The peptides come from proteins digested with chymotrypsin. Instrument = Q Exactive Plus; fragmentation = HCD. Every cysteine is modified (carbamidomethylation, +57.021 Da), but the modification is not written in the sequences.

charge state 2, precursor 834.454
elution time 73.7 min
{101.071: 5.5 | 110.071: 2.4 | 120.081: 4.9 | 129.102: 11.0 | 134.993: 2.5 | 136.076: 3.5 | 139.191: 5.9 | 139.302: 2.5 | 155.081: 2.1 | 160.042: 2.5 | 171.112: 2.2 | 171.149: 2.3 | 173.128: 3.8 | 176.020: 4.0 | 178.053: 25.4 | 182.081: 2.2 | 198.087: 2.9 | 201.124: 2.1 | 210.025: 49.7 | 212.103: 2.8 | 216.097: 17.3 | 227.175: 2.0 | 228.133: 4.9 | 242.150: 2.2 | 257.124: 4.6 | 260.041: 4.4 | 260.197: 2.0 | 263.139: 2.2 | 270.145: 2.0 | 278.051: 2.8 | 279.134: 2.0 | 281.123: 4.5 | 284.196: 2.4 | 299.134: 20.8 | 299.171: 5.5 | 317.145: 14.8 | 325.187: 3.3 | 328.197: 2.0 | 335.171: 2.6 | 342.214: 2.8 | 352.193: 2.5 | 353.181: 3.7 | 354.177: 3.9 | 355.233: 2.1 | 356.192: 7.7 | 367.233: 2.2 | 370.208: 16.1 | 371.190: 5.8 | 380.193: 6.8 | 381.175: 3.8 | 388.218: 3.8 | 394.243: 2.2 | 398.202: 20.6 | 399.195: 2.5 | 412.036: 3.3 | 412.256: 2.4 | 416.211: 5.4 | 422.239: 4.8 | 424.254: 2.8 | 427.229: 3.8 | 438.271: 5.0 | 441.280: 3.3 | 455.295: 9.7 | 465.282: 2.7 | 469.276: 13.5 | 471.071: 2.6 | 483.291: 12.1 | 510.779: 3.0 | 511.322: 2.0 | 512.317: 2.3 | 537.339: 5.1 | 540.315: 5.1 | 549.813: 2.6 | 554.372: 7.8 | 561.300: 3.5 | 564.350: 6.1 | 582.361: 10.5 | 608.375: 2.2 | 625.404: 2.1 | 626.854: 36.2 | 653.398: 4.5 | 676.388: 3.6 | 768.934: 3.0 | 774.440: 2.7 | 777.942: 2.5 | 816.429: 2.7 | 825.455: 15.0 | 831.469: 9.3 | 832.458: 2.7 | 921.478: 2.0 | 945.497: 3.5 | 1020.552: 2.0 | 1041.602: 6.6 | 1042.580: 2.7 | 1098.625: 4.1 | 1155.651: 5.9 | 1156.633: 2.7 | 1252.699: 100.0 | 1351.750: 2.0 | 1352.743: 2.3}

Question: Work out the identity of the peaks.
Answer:
| m/z | ion |
|---|---|
| 774.440 | y7+ |
| 831.469 | y8+ |
| 1041.602 | y10+ |
| 1098.625 | y11+ |
| 549.813 | y11++ |
| 1155.651 | y12+ |
| 1252.699 | y13+ |
| 626.854 | y13++ |
| 676.388 | y14++ |
| 216.097 | b2+ |
| 317.145 | b3+ |
| 416.211 | b4+ |
| 198.087 | b2-H2O+ |
| 299.134 | b3-H2O+ |
| 398.202 | b4-H2O+ |
| 101.071 | a1+ |
| 388.218 | a4+ |
| 825.455 | prec-H2O++ |
| 155.081 | internal-PG |
| 171.112 | internal-IG |
| 173.128 | internal-TV-CO |
| 201.124 | internal-TV |
| 212.103 | internal-PGG |
| 228.133 | internal-IGG |
| 325.187 | internal-GGPI |
| 356.192 | internal-IGGQ |
| 422.239 | internal-PGGPI |

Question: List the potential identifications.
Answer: QSTVPGGPIGGQTRVTL
Estimated probability: 99%

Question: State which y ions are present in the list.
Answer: y7, y8, y10, y11, y12, y13 and y14.

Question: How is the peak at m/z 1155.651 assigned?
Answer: At m/z 1155.651: y12+, corresponding to the last 12 residues (GGPIGGQTRVTL), charge 1+.

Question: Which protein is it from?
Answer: Surfeit locus protein 1 (SURF1, Q15526), residues 251 to 267.

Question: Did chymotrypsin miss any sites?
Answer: None.